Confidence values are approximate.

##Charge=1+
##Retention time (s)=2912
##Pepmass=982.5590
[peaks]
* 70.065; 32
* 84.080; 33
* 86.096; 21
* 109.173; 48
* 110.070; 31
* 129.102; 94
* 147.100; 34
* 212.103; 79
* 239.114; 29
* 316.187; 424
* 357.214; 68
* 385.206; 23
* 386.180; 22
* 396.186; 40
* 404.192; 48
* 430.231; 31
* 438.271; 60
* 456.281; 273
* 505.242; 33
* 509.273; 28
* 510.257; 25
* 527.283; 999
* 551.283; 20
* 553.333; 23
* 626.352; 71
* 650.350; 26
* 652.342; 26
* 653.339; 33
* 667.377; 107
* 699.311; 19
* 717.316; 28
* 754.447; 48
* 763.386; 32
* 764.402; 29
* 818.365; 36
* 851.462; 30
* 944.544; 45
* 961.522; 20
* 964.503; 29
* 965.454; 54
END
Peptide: VEKVPNPSL - near certain
PTMs: none
Monoisotopic mass: 981.5495 Da
Precursor mass error: +2.3 ppm
Explained intensity: 77%
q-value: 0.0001
From protein: Mapk-regulated corepressor-interacting protein 1 (MCRIP1, C9JLW8)
Location: 67-75
Stretches of unproven order: V1-E2, P7-S8
Ion assignments: 70.065 imm(P), 84.080 imm(K-NH3), 86.096 imm(L/I), 212.103 PN internal, 316.187 y3, 357.214 b3, 396.186 PNPS internal, 430.231 y4, 438.271 b4-H2O, 456.281 b4, 509.273 y5-H2O, 510.257 y5-NH3, 527.283 y5, 553.333 b5, 626.352 y6, 650.350 b6-NH3, 667.377 b6, 754.447 y7, 851.462 b8

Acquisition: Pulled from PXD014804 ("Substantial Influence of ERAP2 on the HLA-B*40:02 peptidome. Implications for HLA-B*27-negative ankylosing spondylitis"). Species of origin: Homo sapiens. Experimental condition: strain: HMy2.C1R transfected with HLA-B*40:02; material: B lymphoblastoid cells; extract: HLA class I-bound peptides (W6/32 immunoaffinity, acid elution). Note that the peptides were measured with no protease digestion. Instrument and fragmentation method: Q Exactive, HCD.